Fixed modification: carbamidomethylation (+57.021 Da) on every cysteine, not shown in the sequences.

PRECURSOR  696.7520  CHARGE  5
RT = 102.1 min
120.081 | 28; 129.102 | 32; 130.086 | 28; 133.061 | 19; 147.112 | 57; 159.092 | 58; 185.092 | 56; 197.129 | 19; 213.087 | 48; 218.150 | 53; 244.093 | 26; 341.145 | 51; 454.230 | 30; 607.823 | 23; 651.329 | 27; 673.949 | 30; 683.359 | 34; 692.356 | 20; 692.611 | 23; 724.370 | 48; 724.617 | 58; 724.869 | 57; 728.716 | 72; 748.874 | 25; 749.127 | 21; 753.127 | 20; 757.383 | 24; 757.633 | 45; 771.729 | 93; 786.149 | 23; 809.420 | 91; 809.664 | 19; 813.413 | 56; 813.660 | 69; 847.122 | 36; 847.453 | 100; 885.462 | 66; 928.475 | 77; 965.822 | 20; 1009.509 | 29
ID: DPQLDQEDLLEHSRAILTVSERCEQWLAK, highly likely, 90%
Molecular formula: C149H239N43O51S
Monoisotopic mass: 3478.7151 Da
Bond coverage: 12 of 28
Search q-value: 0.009
Protein: Conserved oligomeric Golgi complex subunit 7 (LOC113492313, A0A7E5VBA7)
Observed mass: 3478.724 Da
Order not fixed by the main ion series: D1-P2, D5-Q6, H12-T18, V19-L27
Ion assignments:
  129.102 y1-18
  130.086 y1-17
  147.112 y1
  159.092 imm(W)
  185.092 a2
  213.087 b2
  218.150 y2
  244.093 internal-DQ
  341.145 b3
  454.230 b4
  692.356 b18(3+)
  728.716 y18(3+)
  757.383 y6-17
  771.729 y19(3+)
  809.420 y20(3+)
  847.122 y21(3+)
  847.453 y21(3+)+i
  885.462 y22(3+)
  928.475 y23(3+)
  1009.509 y25(3+)

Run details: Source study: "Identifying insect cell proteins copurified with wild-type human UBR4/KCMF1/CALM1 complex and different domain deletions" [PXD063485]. The sample under study is from Trichoplusia ni. Sample details: strain: High Five cells; material: purified recombinant human UBR4/KCMF1/CALM1 complex with copurified insect proteins; extract: HisTrap affinity and size-exclusion purification. For digestion, trypsin was used. Spectra from Orbitrap Exploris 480, fragmentation method HCD.